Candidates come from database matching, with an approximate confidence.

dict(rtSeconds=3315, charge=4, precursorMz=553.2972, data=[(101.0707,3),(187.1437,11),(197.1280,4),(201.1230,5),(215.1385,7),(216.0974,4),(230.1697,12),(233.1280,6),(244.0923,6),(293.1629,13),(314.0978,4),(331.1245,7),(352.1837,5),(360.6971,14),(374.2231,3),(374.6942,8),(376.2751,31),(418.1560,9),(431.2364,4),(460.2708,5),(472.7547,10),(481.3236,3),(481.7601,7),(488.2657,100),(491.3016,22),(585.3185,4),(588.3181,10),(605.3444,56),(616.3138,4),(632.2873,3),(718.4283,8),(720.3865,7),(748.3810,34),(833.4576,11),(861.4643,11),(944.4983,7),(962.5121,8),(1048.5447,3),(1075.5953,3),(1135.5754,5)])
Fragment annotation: 376.2751 y1, 491.3016 y2, 605.3444 y3, 718.4283 y4, 833.4576 y5, 1048.5447 y7, 1135.5754 y8, 374.2231 b2, 488.2657 b3, 585.3185 b4, 748.3810 b5, 861.4643 b6, 962.5121 b7, 1075.5953 b8, 588.3181 y3-NH3, 944.4983 b7-H2O, 460.2708 a3, 720.3865 a5, 187.1437 internal-IT-CO, 197.1280 internal-IT-H2O, 201.1230 internal-LS, 215.1385 internal-IT, 216.0974 internal-SQ, 244.0923 internal-QD, 331.1245 internal-SQD, 418.1560 internal-SSQD, 101.0707 imm Q, 230.1697 whole tag
Proposed sequence: (+229.16)-SGNPYITLSSQDINN(+0.98)K(+229.16)
ID confidence: firm
Other possibilities: none
Modifications: a TMT 6/10/11-plex tag on the N-terminus, deamidation on N15 and a TMT 6/10/11-plex tag on K16
Formula: C90[13C]8H158N22[15N]2O33
Monoisotopic mass: 2209.1632 Da
Matched intensity: 83%
Bonds covered: 13 of 15
From protein: Alpha-actinin-3 (Actn3, O88990)
Position in protein: 601-616
Taxon: Mus musculus
Observed mass: 2209.160 Da

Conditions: The specimen is from Mus musculus. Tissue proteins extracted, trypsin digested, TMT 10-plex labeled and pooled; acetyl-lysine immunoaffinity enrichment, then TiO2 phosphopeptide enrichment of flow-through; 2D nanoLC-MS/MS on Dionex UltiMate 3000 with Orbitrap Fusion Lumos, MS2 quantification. Proteins were proteolysed with trypsin. MS instrument: Orbitrap Fusion Lumos.